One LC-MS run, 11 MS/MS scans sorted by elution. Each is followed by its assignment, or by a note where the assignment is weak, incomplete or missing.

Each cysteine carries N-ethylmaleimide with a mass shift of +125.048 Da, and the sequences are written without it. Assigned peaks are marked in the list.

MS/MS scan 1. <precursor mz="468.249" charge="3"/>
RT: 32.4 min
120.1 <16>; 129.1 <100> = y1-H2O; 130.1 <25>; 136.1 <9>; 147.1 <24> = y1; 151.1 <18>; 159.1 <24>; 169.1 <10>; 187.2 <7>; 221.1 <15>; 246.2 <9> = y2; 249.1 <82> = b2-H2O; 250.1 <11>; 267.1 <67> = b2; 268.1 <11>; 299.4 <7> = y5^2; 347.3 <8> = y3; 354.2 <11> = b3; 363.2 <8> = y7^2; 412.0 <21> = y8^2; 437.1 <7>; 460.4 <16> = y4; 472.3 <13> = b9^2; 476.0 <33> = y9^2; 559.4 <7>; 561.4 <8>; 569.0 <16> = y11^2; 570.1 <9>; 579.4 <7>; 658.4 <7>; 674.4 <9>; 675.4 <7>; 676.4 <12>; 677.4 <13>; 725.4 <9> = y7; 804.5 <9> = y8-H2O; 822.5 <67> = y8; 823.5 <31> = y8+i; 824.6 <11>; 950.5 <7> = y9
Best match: EDSVKPGAHLTVK with a sodium ion in place of a proton (+21.982 Da); the site is not settled - 90%
Observed mass: 1401.725 Da

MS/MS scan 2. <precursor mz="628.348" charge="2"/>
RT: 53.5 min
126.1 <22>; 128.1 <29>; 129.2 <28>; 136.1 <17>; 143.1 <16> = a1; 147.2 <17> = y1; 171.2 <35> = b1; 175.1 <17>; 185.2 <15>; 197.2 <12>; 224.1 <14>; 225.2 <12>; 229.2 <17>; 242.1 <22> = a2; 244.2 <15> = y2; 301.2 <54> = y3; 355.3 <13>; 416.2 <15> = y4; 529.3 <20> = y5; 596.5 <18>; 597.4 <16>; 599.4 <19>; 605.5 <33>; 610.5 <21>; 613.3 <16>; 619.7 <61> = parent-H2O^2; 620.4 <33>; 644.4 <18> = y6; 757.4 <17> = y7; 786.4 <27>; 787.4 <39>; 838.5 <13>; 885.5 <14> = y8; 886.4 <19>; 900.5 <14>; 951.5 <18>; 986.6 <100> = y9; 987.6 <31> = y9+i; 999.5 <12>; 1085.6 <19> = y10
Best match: [+42.0106]-KVTQLDLDGPK - 85%; alternatively K[+42.0106]VTQLDLDGPK - 5%
Too few site-determining ions to place the modification firmly.
Observed mass: 1254.681 Da; Stretches of unproven order: none

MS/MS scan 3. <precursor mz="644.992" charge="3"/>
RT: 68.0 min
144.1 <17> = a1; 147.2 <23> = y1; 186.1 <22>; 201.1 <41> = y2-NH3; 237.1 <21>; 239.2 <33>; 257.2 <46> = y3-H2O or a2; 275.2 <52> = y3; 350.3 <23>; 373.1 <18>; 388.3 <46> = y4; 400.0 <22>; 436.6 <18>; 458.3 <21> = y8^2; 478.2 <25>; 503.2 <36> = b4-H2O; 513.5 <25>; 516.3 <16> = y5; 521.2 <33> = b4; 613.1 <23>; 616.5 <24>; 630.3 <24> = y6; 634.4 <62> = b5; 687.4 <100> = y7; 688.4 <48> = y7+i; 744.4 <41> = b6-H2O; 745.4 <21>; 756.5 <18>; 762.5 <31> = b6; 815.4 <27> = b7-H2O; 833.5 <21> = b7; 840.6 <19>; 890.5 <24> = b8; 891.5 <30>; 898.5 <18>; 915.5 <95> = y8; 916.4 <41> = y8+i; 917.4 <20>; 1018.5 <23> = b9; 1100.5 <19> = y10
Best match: [+42.0106]-EIVHIQAGQCGNQIGAK - 30%; alternatively [+42.0106]-EIVHLQAGQCGNQIGAK - 30%
The I/L forms fit the peaks equally well.
Observed mass: 1931.954 Da

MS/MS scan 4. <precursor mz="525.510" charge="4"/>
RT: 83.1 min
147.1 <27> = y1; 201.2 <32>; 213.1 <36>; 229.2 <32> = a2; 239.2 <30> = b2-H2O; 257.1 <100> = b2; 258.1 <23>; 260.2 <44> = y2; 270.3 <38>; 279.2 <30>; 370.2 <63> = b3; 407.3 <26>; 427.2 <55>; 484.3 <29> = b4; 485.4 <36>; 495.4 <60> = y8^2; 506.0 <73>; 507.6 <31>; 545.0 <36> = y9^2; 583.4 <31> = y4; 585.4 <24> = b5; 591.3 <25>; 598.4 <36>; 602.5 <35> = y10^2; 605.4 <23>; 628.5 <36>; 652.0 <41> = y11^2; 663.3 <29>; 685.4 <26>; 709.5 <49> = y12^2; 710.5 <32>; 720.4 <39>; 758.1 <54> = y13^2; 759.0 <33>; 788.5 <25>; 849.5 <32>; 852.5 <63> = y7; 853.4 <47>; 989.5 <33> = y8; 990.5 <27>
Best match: [+42.0106]-VDINTPDVDVHGPDWHLK - 85%
Observed mass: 2098.011 Da; Stretches of unproven order: V1-D2, G12-D14, W15-H16

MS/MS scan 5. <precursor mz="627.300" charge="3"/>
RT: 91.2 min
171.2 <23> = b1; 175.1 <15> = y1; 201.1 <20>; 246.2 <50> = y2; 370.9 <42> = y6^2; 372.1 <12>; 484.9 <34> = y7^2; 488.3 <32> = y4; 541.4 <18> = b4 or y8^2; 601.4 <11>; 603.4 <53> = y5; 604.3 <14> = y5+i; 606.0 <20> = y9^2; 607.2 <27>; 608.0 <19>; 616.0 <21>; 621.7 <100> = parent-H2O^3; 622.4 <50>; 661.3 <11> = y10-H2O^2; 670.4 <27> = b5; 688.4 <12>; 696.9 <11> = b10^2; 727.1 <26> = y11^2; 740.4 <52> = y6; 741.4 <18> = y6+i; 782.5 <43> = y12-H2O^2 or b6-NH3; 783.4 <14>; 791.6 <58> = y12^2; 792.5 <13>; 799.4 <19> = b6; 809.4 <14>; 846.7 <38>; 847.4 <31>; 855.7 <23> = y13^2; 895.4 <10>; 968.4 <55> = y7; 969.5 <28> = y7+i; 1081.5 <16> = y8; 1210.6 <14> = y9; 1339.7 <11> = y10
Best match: [+42.0106]-KQELEEICHDLEAR - 90%
Observed mass: 1878.878 Da; Stretches of unproven order: L11-E12

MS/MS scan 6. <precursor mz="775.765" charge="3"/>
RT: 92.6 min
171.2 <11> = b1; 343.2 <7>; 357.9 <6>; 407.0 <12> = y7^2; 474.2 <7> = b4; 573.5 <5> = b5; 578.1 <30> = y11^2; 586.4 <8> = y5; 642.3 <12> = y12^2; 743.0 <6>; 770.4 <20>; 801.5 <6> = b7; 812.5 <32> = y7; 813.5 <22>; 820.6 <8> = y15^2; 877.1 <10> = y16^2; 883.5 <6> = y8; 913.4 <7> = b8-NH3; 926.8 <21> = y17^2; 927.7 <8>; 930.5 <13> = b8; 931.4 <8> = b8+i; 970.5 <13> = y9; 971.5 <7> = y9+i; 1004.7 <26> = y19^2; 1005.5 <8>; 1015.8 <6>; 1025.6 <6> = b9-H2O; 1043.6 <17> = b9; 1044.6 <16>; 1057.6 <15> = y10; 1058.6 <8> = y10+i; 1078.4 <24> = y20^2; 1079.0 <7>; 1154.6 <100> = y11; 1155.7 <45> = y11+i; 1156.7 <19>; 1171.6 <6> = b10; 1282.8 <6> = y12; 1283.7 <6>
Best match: [+42.0106]-KFGVVLDEIKPSSAPELQAVR - 90%
Observed mass: 2324.273 Da; Stretches of unproven order: G3-V4, P15-E16, L17-R21

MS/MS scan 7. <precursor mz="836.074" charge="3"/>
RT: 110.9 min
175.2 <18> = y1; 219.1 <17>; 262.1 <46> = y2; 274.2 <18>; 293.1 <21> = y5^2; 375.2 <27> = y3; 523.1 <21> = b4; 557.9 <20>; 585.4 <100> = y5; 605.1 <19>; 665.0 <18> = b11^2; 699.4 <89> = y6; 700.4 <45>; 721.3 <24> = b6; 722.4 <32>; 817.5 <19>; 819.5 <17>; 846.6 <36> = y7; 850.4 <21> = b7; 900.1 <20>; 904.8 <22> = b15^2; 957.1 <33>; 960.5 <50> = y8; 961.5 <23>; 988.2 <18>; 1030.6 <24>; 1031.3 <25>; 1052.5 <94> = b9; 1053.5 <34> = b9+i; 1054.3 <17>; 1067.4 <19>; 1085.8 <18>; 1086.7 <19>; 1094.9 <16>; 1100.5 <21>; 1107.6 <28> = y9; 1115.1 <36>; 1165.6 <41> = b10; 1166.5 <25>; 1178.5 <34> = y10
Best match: KGWEVVESDLYAM[+15.9949]NFNPIISR with a sodium ion in place of a proton (+21.982 Da); the site is not settled - 90%
Observed mass: 2505.200 Da

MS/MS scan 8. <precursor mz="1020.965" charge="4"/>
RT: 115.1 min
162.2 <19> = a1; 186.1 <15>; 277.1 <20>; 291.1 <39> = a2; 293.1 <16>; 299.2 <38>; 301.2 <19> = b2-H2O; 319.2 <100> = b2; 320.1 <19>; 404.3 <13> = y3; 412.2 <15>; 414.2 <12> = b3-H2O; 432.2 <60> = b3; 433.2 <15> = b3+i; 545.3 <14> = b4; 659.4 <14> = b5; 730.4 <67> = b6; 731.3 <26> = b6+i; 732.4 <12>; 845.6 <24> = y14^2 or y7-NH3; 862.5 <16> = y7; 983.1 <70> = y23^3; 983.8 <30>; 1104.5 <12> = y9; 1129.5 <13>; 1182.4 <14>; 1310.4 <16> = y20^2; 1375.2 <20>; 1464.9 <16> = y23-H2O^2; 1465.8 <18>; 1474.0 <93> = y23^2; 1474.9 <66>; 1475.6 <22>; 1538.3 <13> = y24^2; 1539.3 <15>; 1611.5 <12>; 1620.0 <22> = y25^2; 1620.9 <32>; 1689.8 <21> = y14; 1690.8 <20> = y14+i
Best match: [+42.0106]-FEIINAIYEPTEEECEWKPDEEDEISEELKEK - 40%
Observed mass: 4079.831 Da

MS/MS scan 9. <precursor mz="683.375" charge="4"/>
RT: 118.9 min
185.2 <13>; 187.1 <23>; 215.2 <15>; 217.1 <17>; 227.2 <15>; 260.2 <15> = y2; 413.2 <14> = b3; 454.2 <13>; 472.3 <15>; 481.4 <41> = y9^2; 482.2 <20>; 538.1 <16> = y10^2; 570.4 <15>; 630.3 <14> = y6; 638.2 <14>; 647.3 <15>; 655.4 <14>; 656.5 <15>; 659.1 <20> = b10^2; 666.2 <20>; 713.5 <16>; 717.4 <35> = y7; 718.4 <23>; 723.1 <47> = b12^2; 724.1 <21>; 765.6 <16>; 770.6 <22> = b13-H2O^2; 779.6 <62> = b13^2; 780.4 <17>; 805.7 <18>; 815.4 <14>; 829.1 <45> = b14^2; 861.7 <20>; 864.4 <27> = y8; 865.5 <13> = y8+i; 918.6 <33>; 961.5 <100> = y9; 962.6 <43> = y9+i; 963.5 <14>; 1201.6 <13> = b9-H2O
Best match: [+42.0106]-IKEWVDKYDPGALVIPFSGALELK - 30%
Observed mass: 2729.471 Da

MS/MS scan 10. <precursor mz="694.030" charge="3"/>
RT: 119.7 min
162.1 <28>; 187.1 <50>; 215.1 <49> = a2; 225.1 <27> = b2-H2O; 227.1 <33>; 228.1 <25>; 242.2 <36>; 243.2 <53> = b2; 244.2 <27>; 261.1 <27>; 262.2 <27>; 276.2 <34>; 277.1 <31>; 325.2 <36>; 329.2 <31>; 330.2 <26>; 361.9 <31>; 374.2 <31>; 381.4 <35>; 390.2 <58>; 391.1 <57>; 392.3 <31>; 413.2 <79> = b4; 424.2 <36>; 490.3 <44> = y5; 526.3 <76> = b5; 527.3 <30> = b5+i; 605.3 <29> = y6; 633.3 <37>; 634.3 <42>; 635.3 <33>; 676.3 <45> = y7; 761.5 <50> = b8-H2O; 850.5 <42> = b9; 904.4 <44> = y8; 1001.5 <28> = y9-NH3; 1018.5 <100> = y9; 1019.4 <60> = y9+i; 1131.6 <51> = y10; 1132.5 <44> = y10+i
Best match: [+42.0106]-ISLGLPVGAVINCADNTGAK - 85%
Observed mass: 2079.068 Da; Stretches of unproven order: I1-S2, L3-G4, P6-A9, N16-K20

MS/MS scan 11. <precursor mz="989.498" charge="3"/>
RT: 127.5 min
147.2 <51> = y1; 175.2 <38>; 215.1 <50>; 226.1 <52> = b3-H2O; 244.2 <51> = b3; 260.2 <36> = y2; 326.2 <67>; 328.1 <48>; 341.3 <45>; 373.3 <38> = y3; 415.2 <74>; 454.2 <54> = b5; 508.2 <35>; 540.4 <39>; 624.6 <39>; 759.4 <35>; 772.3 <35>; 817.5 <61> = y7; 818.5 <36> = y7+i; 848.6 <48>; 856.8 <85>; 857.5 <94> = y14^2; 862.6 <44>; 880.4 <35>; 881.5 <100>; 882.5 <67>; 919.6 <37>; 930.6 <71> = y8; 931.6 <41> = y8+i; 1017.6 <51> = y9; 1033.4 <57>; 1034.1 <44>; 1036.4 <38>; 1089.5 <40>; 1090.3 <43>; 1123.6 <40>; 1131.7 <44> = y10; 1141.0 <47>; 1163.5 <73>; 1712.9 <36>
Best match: GVSLPLGFTFSFPCQ[+0.9840]QNSLDESILLK - 40%; alternatively GVSLPLGFTFSFPCQQ[+0.9840]NSLDESILLK - 30%; alternatively GVSLPLGFTFSFPCQQN[+0.9840]SLDESILLK - 10%; alternatively GVSLPLGFTFSFPCQQNSLDESILLK at M+1 - 10%
Deamidation and a 13C precursor both add about 1 Da.
Observed mass: 2965.472 Da

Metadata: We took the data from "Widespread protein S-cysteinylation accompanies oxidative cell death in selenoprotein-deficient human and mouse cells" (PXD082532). Species listed for the study: Homo sapiens and Mus musculus. The study asks whether disrupting selenocysteine metabolism upstream of GPX4 drives oxidative cell death, measuring protein S-cysteinylation. PSTK-knockout human HT-1080 cells and Txnrd1-knockout mouse Pfa1 cells were treated with or without buthionine sulfoximine to deplete glutathione, in the presence of liproxstatin-1, and cysteinylated, NEM-capped and unmodified cysteines were quantified in the same run. Sample conditions: extract: in-gel tryptic digest. Cleavage enzyme: trypsin. MS instrument: Orbitrap Fusion Lumos | fragmentation: HCD. Low-resolution MS/MS; allow 0.5 m/z on fragment masses.